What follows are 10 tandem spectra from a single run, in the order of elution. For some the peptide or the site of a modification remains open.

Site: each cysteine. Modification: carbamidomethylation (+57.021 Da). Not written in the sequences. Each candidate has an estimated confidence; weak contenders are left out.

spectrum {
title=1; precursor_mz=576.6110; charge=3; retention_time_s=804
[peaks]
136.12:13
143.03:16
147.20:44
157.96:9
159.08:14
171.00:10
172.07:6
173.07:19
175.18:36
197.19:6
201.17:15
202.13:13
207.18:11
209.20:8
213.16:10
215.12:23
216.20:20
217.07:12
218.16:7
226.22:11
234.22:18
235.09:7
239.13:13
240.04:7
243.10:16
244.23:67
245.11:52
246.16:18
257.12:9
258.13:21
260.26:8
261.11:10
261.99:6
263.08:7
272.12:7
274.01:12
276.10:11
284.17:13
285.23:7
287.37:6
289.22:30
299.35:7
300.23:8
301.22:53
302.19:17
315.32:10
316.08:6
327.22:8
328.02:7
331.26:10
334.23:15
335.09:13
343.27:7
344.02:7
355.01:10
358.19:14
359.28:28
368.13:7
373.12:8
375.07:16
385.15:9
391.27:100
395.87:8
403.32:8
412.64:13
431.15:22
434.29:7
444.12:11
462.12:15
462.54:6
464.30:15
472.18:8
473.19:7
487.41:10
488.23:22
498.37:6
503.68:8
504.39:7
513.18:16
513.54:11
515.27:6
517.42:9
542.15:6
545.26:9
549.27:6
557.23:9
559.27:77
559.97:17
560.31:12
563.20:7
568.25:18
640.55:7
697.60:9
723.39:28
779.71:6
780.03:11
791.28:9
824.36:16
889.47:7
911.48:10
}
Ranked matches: unknown
Neutral mass: 1726.811 Da

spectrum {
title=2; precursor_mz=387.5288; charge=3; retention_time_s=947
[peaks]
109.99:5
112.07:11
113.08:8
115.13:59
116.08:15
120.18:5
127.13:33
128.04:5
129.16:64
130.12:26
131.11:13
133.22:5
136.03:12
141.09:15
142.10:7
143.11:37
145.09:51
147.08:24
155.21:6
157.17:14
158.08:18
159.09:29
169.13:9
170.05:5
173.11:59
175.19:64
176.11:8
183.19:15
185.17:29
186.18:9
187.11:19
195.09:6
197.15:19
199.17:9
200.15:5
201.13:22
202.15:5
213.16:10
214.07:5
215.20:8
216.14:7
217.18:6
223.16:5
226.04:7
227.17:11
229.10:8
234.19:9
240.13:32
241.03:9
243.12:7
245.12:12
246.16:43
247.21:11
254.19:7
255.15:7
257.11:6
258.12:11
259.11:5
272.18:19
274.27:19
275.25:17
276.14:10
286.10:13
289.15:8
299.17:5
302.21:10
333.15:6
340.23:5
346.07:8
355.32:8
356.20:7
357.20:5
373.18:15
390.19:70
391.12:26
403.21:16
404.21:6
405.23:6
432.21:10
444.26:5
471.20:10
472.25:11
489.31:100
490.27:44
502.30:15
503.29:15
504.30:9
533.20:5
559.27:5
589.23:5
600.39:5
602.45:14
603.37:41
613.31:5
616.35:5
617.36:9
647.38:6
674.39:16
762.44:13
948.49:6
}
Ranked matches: not identified
Neutral mass: 1159.565 Da

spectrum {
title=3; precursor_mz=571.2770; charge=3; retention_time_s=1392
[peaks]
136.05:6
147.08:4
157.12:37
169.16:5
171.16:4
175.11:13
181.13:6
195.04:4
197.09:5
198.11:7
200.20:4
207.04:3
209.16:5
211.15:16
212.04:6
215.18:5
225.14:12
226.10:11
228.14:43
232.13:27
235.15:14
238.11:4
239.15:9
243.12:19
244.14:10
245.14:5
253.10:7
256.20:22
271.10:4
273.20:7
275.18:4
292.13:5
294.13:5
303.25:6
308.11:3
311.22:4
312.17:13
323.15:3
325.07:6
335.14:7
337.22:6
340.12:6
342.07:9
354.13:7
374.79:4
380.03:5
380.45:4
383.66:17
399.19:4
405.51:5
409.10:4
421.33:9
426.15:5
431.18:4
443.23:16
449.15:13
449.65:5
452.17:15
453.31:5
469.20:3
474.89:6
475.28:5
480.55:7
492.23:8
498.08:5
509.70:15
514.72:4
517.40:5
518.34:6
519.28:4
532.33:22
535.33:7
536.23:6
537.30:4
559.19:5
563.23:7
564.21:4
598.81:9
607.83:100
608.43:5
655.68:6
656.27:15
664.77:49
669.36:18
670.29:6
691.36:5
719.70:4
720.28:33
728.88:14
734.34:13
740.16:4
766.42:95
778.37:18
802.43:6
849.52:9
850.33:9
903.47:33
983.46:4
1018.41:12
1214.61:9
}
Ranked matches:
- DEPGGAPAGGSEDGIRVK (0.40)
Neutral mass: 1710.809 Da
Ions assigned:
y1: 147.08
y8: 903.47
y10²⁺: 509.70
b3: 342.07
b4: 399.19
b11²⁺: 449.15
b15²⁺: 656.27
y2-H2O: 228.14
y6-H2O: 669.36
y6-H2O isotope: 670.29

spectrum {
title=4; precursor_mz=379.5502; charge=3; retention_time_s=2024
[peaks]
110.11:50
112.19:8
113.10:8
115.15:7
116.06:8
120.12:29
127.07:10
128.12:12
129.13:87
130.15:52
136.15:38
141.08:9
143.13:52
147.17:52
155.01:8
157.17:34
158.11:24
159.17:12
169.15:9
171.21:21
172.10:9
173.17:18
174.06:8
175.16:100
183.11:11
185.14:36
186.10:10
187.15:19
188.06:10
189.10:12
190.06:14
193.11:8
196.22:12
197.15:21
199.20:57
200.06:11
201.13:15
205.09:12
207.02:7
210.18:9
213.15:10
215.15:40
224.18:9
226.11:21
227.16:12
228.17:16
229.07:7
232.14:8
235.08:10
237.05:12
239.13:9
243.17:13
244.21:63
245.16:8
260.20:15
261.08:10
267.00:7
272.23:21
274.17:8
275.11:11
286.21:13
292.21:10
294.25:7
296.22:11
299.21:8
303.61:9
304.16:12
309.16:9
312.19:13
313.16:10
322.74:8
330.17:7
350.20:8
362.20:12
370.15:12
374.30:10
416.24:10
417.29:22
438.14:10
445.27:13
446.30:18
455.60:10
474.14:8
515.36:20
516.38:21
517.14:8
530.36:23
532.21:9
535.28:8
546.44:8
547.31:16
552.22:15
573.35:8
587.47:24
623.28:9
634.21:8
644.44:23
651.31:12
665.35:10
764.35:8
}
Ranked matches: none found
Neutral mass: 1135.629 Da

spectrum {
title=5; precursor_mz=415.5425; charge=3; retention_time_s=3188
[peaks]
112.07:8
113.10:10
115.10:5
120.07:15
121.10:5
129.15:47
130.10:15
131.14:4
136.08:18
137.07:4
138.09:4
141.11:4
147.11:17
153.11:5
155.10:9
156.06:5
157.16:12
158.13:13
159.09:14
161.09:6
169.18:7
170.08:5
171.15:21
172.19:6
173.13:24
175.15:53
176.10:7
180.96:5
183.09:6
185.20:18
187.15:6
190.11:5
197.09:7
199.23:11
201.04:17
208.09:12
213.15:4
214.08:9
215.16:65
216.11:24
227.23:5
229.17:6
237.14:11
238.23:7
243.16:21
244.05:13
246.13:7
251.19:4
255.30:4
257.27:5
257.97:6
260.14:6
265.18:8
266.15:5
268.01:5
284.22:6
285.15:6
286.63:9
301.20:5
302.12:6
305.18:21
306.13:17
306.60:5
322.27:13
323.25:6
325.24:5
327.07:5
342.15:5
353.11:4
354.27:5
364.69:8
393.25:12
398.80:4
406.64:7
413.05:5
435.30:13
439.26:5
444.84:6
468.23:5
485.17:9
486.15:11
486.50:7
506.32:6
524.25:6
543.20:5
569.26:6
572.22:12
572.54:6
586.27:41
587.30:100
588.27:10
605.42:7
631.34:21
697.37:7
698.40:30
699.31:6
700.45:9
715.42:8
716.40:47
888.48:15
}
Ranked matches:
- AEGVGMQHFIR (0.95)
Calculated mass: 1243.6132 Da; From protein: Uncharacterized protein (AB1Y20_008046, A0AB34ISK7); Location: 2-12; Neutral mass: 1243.606 Da
Ions assigned:
y1: 175.15
y3: 435.30
y4: 572.22
y5: 700.45
y7: 888.48
y10²⁺: 587.30
b2: 201.04
b5²⁺: 208.09
y1-H2O: 157.16
y1-NH3: 158.13
a2: 173.13
imm F: 120.07

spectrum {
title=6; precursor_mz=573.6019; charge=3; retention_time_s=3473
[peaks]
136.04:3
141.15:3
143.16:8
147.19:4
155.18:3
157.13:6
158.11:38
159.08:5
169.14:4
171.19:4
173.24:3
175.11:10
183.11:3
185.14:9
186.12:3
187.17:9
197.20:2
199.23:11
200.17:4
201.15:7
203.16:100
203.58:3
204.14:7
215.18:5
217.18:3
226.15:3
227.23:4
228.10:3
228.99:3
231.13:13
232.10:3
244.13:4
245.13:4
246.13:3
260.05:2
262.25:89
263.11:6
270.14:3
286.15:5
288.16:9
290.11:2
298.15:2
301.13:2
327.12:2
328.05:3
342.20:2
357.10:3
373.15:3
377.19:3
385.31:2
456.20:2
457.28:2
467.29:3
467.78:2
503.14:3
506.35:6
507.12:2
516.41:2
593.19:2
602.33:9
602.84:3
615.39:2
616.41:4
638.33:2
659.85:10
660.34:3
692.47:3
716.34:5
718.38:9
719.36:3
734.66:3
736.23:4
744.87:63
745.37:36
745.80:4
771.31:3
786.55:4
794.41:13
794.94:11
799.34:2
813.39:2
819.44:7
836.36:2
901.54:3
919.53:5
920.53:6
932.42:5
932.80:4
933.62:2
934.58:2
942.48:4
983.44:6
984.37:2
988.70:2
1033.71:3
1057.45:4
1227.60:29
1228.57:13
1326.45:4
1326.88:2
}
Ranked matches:
- MVGLDETVRPDEDSR (0.99)
Calculated mass: 1717.7941 Da; From protein: EIPR1-like beta-propeller domain-containing protein (AB1Y20_018948, A0AB34JTY8); Location: 100-114; Neutral mass: 1717.784 Da
Ions assigned:
y1: 175.11
y2: 262.25
y3: 377.19
y4: 506.35
y6: 718.38
y10²⁺: 602.33
y11²⁺: 659.85
y12²⁺: 716.34
y13²⁺: 744.87
y14²⁺: 794.41
b2: 231.13
b3: 288.16
b5: 516.41
y1-H2O: 157.13
y1-NH3: 158.11
y2-H2O: 244.13
b3-H2O: 270.14
a2: 203.16
y6 isotope: 719.36

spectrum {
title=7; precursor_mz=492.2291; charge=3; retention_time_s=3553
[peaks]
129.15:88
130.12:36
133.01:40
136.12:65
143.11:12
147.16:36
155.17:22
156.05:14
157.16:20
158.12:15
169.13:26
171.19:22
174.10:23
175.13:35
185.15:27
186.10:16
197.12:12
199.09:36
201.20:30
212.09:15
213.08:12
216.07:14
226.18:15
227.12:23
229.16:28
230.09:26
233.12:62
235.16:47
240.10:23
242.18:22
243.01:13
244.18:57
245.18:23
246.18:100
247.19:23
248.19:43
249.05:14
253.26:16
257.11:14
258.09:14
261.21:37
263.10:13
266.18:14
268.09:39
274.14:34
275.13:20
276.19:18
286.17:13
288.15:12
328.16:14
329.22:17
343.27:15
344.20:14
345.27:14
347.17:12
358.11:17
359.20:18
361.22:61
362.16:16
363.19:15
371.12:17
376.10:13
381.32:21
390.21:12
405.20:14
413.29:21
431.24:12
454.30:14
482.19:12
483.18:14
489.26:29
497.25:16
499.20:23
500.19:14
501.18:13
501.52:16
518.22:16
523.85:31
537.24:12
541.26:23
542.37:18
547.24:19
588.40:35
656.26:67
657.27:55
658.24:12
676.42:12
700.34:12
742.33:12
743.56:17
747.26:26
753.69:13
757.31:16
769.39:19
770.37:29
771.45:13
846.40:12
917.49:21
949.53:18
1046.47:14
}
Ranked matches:
- CLSPTFICDHPK (0.99)
Calculated mass: 1473.6745 Da; From protein: Lysine--tRNA ligase (AB1Y20_018299, A0AB34JPL7); Location: 540-551; Neutral mass: 1473.665 Da
Ions assigned:
y1: 147.16
y2: 244.18
y3: 381.32
y5: 656.26
y6: 769.39
b2: 274.14
b3: 361.22
y1-H2O: 129.15
y2-H2O: 226.18
y2-NH3: 227.12
b5-H2O: 541.26
a1: 133.01
a2: 246.18
b3 isotope: 362.16

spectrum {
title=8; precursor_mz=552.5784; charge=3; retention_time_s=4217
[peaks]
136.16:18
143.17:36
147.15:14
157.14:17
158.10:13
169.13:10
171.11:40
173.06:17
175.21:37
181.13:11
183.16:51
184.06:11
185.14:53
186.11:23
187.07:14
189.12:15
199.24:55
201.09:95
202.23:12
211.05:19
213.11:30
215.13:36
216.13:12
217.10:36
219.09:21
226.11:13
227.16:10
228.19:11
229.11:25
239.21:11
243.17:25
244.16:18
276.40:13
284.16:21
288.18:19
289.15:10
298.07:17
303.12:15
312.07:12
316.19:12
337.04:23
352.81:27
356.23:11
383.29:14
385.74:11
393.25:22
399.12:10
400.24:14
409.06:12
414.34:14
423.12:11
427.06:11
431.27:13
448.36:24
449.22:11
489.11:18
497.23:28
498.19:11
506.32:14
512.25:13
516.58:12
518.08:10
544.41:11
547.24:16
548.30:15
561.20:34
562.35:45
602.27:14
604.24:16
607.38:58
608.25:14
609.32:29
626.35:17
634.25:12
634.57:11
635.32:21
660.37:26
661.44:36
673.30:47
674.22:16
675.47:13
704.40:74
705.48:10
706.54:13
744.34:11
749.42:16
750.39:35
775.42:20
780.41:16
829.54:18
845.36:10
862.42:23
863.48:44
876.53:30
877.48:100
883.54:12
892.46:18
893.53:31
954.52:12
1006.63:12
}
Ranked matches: no reliable match
Neutral mass: 1654.713 Da

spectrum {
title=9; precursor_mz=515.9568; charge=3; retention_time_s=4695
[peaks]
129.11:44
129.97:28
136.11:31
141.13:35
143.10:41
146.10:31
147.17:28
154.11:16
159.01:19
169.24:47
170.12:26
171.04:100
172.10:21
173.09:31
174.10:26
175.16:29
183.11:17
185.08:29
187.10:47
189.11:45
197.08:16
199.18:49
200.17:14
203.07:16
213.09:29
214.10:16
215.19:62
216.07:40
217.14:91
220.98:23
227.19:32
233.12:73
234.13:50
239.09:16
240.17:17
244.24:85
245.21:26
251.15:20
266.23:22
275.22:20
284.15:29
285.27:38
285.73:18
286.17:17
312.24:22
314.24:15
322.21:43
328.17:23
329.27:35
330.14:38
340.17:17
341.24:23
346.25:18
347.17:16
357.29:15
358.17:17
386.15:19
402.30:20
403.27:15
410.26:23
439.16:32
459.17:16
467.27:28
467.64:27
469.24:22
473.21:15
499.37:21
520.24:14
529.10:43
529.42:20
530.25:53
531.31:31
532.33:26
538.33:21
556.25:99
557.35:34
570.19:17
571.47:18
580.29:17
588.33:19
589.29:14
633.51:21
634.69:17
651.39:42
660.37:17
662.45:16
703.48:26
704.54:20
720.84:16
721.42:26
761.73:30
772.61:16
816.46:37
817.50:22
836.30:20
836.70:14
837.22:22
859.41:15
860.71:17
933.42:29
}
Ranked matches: unassigned
Neutral mass: 1544.849 Da

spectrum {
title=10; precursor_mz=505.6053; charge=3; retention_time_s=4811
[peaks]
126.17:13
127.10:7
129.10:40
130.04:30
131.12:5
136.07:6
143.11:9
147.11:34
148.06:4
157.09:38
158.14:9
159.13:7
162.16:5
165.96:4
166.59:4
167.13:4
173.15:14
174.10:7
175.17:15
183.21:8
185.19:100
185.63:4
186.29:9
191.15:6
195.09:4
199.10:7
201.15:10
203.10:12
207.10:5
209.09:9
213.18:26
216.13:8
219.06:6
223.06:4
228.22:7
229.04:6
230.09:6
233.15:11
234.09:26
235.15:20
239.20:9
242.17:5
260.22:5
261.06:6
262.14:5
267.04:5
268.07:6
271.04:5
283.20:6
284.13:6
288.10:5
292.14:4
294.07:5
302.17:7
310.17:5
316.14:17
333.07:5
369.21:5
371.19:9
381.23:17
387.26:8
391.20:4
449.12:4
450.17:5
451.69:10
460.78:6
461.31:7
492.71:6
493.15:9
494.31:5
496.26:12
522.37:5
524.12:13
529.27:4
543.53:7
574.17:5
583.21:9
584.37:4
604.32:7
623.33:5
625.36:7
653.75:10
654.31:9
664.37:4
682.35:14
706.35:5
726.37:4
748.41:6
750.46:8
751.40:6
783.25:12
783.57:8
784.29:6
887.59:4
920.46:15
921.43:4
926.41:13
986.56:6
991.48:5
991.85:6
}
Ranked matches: unassigned
Neutral mass: 1513.794 Da

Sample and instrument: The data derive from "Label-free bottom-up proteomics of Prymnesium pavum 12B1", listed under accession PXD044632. Species: Prymnesium parvum. Bottom-up label-free proteomics of the haptophyte alga Prymnesium parvum strain 12B1, aimed at finding tryptic peptides that confirm expression of the putative giant PKZILLA polyketide synthase proteins. One cell pellet was digested and injected three times as technical replicates. Experimental condition: strain: 12B1; material: lyophilized cell pellet; extract: tryptic peptides (urea/SDS lysate). Peptides were generated by digestion with trypsin. Fragmentation by HCD; spectra measured on Orbitrap Fusion. Expect fragment mass errors of up to 0.5 m/z.